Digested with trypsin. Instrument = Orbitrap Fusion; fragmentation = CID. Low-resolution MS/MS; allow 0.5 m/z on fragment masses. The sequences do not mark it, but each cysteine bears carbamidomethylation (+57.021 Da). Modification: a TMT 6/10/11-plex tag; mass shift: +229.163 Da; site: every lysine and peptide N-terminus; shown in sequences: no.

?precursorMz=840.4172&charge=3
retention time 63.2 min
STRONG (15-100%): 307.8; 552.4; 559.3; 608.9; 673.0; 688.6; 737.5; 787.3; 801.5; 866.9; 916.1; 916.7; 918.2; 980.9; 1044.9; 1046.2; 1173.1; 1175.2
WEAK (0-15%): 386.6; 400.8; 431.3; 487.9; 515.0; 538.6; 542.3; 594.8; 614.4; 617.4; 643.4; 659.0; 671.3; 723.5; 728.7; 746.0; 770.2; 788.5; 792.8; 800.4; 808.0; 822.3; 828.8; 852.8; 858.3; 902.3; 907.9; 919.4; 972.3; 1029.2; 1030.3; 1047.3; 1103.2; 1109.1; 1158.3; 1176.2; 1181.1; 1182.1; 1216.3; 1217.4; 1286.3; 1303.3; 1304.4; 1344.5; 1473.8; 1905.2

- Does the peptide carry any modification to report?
  No reportable modification.

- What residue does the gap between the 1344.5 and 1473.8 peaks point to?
  The gap equals 129.3 and corresponds to glutamate (E), which has a residue mass of 129.0.

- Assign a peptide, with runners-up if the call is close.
  RLDGESSELQEQMVEQQQR [99%]

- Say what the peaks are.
  307.8 is b3++ | 400.8 is b5++ | 552.4 is b8++ | 559.3 is y4 | 608.9 is b9++ | 614.4 is b3 | 671.3 is b4 | 673.0 is b10++ | 728.7 is b11-NH3++ or b11-H2O++ | 737.5 is b11++ | 770.2 is y6-NH3 | 787.3 is y6 | 792.8 is b12-NH3++ or b12-H2O++ | 800.4 is b5 | 801.5 is b12++ | 808.0 is y13-H2O++ or y13-NH3++ | 858.3 is b13-NH3++ or b13-H2O++ | 866.9 is b13++ | 916.7 is b14++ | 918.2 is y7 | 919.4 is y7 iso1 | 980.9 is b15++ | 1029.2 is y8-NH3 | 1030.3 is y8-NH3 iso1 | 1044.9 is b16++ | 1046.2 is y8 | 1047.3 is y8 iso1 | 1103.2 is b8 | 1109.1 is b17++ | 1158.3 is y9-NH3 | 1173.1 is b18++ | 1175.2 is y9 | 1176.2 is y9 iso1 | 1216.3 is b9 | 1217.4 is b9 iso1 | 1286.3 is y10-NH3 | 1303.3 is y10 | 1304.4 is y10 iso1 | 1344.5 is b10 | 1473.8 is b11

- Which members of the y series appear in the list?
  y4, y6, y7, y8, y9 and y10.

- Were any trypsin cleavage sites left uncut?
  1 missed, following R1.

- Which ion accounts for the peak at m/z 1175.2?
  You are looking at y9 at m/z 1175.2, which corresponds to the last 9 residues (EQMVEQQQR), charge 1+.

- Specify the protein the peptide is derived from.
  Myosin-14 (MYH14, Q7Z406), residues 1076 to 1094.